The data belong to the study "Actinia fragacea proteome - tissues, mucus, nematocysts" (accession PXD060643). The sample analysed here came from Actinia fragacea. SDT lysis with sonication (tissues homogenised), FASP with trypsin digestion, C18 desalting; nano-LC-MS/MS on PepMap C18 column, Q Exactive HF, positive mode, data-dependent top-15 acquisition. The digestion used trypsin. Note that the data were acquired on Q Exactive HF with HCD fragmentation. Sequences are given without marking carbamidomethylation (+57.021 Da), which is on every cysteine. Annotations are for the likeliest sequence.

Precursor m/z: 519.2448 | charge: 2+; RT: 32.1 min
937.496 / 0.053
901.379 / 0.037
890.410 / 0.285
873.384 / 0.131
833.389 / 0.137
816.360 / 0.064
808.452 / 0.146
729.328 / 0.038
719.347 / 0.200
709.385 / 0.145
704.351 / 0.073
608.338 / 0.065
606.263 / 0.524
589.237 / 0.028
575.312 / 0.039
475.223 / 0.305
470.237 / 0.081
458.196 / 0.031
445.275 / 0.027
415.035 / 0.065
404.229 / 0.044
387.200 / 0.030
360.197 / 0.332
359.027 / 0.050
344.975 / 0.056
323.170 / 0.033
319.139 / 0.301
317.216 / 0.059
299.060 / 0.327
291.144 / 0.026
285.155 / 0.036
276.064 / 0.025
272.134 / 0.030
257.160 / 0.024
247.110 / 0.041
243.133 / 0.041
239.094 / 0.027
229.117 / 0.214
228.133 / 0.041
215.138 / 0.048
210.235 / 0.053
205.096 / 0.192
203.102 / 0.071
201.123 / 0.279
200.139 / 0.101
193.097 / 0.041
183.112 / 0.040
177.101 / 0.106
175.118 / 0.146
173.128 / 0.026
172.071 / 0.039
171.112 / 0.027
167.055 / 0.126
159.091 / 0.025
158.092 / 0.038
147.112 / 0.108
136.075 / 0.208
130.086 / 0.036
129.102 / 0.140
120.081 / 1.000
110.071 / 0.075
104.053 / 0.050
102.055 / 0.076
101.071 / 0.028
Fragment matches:
mz,ion
104.053,M immonium
120.081,F immonium
158.092,y1-NH3+
172.071,int(GN)
175.118,y1+
177.101,a2+
200.139,int(NL-CO)
205.096,b2+
228.133,int(NL)
272.134,y2-NH3+
285.155,int(GNL)
291.144,a3+
319.139,b3+
360.197,y3+
458.196,y4-NH3+
475.223,y4+
589.237,y5-NH3+
606.263,y5+
719.347,y6+
816.360,y7-NH3+
833.389,y7+
873.384,y8-NH3+
890.410,y8+
Possible identities:
  FGNLMDANR (0.99)
Mods: none | Formula: C43H68N14O14S | Monoisotopic mass: 1036.4760 Da | Precursor mass error: -0.9 ppm | Matched intensity: 57% | Source protein: phosphoglucomutase (alpha-D-glucose-1,6-bisphosphate-dependent) (LOC116307973, A0A6P8J8R7) | Peptide ends: one end was not made by the enzyme | Residues the ladder does not order: A7-N8